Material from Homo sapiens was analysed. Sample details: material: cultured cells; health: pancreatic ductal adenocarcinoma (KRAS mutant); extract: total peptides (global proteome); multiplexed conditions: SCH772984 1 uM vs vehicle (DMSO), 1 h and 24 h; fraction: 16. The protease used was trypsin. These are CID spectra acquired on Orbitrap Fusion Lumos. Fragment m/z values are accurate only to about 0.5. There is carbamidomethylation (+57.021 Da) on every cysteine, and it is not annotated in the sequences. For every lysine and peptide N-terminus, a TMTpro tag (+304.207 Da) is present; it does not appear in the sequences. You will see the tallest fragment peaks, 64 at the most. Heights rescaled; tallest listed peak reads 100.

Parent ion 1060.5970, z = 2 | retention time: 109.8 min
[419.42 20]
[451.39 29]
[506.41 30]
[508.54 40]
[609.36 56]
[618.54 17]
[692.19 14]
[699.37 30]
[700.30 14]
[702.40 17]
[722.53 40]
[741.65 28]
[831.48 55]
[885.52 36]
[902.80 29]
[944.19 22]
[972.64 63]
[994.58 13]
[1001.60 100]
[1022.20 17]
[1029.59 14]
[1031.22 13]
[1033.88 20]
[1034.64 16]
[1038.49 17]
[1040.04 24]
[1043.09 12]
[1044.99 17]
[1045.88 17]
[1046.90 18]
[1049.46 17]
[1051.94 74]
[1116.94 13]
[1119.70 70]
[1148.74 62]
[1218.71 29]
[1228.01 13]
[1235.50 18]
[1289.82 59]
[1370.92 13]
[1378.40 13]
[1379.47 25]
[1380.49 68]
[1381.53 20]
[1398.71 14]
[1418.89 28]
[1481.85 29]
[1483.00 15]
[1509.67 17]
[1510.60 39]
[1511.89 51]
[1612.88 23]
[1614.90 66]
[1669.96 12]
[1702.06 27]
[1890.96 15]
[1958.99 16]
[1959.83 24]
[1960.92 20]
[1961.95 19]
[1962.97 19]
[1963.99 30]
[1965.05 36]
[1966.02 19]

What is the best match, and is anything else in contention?
NSPVEAVFSYLTGK
Chance of being right: 99%

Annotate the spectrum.
1001.60 = b7, 1051.94 = parent-H2O++, 1119.70 = y7, 1614.90 = y12, 972.64 = y6, 1148.74 = b8, 1289.82 = y9, 609.36 = y3, 831.48 = b5, 1511.89 = b11, 722.53 = y4, 508.54 = y2, 885.52 = y5 or b6-NH3, 506.41 = b2, 1218.71 = y8 or b9-NH3, 451.39 = y1, 1418.89 = y10, 1702.06 = y13, 1612.88 = b12, 419.42 = b1, 702.40 = b4, 1398.71 = b10, 1669.96 = b13

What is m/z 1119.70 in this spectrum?
m/z: 1119.70 | Ion: y7 | Description: the last 7 residues (FSYLTGK), charge 1+